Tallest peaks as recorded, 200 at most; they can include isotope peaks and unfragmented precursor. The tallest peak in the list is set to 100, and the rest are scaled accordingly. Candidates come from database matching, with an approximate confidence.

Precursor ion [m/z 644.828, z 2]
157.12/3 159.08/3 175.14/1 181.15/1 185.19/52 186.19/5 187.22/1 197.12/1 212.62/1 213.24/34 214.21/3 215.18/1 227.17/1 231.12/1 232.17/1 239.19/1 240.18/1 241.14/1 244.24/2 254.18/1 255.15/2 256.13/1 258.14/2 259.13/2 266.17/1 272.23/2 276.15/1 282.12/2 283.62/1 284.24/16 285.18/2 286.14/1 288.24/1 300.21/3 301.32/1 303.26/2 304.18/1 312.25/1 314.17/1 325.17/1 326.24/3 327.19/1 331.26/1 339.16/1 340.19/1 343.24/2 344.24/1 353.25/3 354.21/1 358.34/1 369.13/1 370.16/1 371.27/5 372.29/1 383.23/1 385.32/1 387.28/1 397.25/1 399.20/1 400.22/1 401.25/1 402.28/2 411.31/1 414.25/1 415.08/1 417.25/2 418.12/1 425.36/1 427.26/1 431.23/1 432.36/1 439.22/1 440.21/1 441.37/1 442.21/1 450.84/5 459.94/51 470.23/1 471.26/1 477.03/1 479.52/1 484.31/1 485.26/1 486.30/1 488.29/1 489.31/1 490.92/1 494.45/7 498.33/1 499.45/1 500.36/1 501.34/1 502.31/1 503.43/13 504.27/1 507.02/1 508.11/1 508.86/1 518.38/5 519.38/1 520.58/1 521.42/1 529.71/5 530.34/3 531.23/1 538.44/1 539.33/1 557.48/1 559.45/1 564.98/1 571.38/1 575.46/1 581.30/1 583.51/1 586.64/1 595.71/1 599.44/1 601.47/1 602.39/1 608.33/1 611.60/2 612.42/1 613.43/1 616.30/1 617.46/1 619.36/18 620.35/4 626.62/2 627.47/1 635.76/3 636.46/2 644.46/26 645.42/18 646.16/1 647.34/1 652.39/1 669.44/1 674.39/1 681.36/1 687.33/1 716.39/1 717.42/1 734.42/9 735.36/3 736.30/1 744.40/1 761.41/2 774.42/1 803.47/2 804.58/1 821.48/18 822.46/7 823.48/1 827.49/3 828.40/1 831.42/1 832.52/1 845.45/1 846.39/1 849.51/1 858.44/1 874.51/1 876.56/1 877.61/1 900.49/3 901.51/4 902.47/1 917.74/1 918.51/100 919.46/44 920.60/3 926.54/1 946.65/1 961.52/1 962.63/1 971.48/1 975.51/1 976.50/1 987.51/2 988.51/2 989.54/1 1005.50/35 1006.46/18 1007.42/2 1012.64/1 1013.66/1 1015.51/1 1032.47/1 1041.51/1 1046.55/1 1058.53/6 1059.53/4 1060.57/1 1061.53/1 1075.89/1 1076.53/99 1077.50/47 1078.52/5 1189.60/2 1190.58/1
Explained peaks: y4 (417.25), y5 +T (518.38), y6 +T (619.36), y7 +D (734.42), y8 +S (821.48), y9 +P (918.51), y9(2+) (459.94), y10 +S (1005.50), y10(2+) (503.43), y11 +A (1076.53), y12 +I (1189.60), b2 +VI (213.24), b3 +A (284.24), b4 +S (371.27), y1-18 (157.12), y9-18 (900.49), y9-17 (901.51), y9-18(2+) (450.84), y11-18 (1058.53), b4-18 (353.25), a2 (185.19), a4 (343.24), b4-18 M+1 (354.21), b4 M+1 (372.29), y4 M+1 (418.12), y5 M+1 (519.38), y6 M+1 (620.35), y7 M+1 (735.36), y8 M+1 (822.46), y9-17 M+1 (902.47), y9 M+1 (919.46), y10 M+1 (1006.46), y11 M+1 (1077.50), y12 M+1 (1190.58)
Top candidate: VIASPSDTTNAGR
Reliability: secure, 99%
Could also be: none close
Modifications: none; Chemical formula: C52H89N17O21; Cleavages seen: 9 of 12; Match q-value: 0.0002; Order taken from the database: N10-R13

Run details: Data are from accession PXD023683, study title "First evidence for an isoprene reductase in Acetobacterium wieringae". The sample: organism: enrichment culture (Acetobacterium wieringae and Comamonas sp.); material: cells; medium: H2/bicarbonate minimal medium; treatment: no isoprene; time: 10 days. The digesting enzyme was trypsin. These are HCD spectra acquired on Orbitrap Fusion Lumos. The fragment scans are low resolution (about ±0.5 m/z).